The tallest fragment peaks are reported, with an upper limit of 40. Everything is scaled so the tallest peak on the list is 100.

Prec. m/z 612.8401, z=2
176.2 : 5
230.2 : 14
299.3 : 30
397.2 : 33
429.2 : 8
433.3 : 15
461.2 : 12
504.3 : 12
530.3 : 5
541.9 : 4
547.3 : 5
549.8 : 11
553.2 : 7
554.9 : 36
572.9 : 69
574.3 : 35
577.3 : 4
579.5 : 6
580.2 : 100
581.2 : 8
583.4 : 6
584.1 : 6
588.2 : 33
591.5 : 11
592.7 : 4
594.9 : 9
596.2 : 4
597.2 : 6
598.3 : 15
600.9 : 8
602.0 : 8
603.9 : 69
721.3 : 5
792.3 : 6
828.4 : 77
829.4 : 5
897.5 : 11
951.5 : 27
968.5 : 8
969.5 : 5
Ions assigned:
433.3 → y2 +GK[+229.1629]
504.3 → y3 +A
828.4 → y6 +PNL
397.2 → b1 +[+229.1629]-S[+79.9663]
721.3 → b4 +PNL
792.3 → b5 +A
580.2 → a3
603.9 → p-H2O++
829.4 → y6 isotope
Suggested sequence: [+229.1629]-S[+79.9663]PNLAGK[+229.1629] [0.90]
Error: -2.0 ppm
Cleavages seen: 3 of 6
Source protein: Microtubule cross-linking factor 1 (MTCL1, Q9Y4B5)
Location: 77-83
Neutral mass: 1223.666 Da

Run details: The biological source of the sample is Homo sapiens. Sample conditions: strain: HEK293T; material: cells; extract: phosphopeptide enrichment (Fe-NTA); fraction: 5. Enzyme used for proteolysis: trypsin. Instrument: Orbitrap Fusion Lumos, CID. Fragment m/z values are accurate only to about 0.5.